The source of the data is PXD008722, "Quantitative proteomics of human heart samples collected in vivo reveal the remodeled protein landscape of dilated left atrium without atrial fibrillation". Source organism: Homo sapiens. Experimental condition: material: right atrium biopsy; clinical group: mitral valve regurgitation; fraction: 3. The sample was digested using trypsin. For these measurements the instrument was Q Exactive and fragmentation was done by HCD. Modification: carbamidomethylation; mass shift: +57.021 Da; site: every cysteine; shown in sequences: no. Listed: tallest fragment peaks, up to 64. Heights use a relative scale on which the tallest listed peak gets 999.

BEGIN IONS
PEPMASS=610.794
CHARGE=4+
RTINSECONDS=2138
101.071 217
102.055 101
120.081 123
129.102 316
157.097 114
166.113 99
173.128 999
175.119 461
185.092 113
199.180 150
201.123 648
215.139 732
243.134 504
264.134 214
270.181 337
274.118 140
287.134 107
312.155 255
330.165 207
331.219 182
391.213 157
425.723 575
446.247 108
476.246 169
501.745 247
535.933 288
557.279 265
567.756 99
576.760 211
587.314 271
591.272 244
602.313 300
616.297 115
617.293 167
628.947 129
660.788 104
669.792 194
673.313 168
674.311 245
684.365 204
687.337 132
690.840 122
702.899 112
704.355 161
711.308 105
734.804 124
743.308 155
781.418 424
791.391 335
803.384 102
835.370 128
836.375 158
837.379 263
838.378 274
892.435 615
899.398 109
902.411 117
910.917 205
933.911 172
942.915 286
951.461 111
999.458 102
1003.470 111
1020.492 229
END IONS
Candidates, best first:
* LESIISGAALM(+15.99)ADSSCTRDDRR [0.99]
Measured neutral mass: 2439.147 Da; Stretches of unproven order: L1-E2, G7-A8, A9-L10, A12-D13, S14-D19
Fragment assignments: 102.055 is imm. E; 166.113 is y2^2; 175.119 is y1; 215.139 is a2; 243.134 is b2; 287.134 is int. SGAA; 312.155 is b3-H2O; 330.165 is b3; 331.219 is y2; 446.247 is y3; 567.756 is y9-H2O^2; 576.760 is y9^2; 628.947 is y17^3; 660.788 is y11-H2O^2; 669.792 is y11^2; 711.308 is y12-CH4SO^2; 743.308 is y12^2; 835.370 is y14^2; 899.398 is y16^2; 910.917 is y17-CH4SO^2; 933.911 is y17-H2O^2; 942.915 is y17^2; 999.458 is y18^2